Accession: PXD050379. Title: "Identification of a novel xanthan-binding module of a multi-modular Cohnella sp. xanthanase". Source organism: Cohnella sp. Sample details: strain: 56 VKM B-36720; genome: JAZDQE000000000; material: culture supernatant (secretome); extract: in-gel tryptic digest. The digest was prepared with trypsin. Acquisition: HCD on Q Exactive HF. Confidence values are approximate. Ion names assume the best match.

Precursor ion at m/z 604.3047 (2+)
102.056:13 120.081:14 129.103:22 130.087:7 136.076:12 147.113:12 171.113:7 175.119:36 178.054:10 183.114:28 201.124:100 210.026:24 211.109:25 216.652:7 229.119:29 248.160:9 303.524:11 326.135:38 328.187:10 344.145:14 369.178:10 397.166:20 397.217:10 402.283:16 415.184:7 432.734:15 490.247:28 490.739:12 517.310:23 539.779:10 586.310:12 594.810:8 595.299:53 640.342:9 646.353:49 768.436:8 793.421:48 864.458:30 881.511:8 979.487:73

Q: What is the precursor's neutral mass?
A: 1206.595 Da, calculated as (m/z − 1.00728) × 2.

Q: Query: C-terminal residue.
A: Arginine, symbol R.

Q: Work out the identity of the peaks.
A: 175.12 -> y1 +R, 402.28 -> y3 +VK, 517.31 -> y4 +D, 646.35 -> y5 +E, 793.42 -> y6 +F, 397.22 -> y6++, 864.46 -> y7 +A, 432.73 -> y7++, 979.49 -> y8 +D, 490.25 -> y8++, 539.78 -> y9++ +V, 229.12 -> b2 +EV, 344.15 -> b3 +D, 415.18 -> b4 +A, 211.11 -> b2-H2O, 326.14 -> b3-H2O, 102.06 -> a1, 201.12 -> a2, 595.30 -> parent-H2O++, 120.08 -> immonium F

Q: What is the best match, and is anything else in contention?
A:
  EVDAFEDVKR, probability 99%